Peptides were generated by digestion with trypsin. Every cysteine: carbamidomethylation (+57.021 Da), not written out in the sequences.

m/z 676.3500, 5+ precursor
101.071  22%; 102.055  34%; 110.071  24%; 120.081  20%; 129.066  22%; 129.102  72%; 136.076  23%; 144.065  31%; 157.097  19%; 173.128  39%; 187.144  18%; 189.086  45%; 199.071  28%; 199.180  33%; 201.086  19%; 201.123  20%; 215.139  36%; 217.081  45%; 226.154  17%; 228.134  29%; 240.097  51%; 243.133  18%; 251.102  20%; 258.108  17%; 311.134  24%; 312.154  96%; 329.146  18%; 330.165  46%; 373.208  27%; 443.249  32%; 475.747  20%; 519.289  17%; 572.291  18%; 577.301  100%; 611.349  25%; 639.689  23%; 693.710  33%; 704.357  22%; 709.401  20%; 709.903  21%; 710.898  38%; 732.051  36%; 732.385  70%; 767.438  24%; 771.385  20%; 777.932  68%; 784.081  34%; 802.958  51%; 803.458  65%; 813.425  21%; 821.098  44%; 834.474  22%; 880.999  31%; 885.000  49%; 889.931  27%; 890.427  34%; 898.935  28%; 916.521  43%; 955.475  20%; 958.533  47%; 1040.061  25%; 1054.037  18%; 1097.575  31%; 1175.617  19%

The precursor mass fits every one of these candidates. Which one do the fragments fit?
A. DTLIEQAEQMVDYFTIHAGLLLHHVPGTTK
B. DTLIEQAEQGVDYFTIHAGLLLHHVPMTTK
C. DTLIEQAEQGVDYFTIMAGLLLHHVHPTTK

DTLIEQAEQGVDYFTIHAGLLLHHVPMTTK, choice B. Matched b and y ions stand at 7 for A, 19 for B and 16 for C.

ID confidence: 99%
Fragment assignments: 101.071 imm(Q), 102.055 imm(E), 110.071 imm(H), 120.081 imm(F), 129.066 int AG, 129.102 y1-H2O, 136.076 imm(Y), 157.097 int GV, 187.144 int TL-CO, 189.086 a2, 199.071 b2-H2O, 201.086 int AE, 215.139 int TL, 217.081 b2, 240.097 int EQ-H2O, 243.133 int IE, 258.108 int EQ, 311.134 int EQA-H2O, 312.154 b3-H2O, 329.146 int EQA, 330.165 b3, 443.249 b4, 475.747 y8(2+), 572.291 b5, 577.301 y5, 693.710 y18(3+), 709.401 y13(2+), 709.903 y13(2+) iso1, 732.051 y19(3+), 732.385 y19(3+) iso1, 771.385 b7, 777.932 y14(2+), 784.081 y21(3+), 813.425 y7, 834.474 y15(2+), 885.000 y16(2+), 958.533 y17(2+), 1040.061 y18(2+), 1097.575 y19(2+), 1175.617 y21(2+)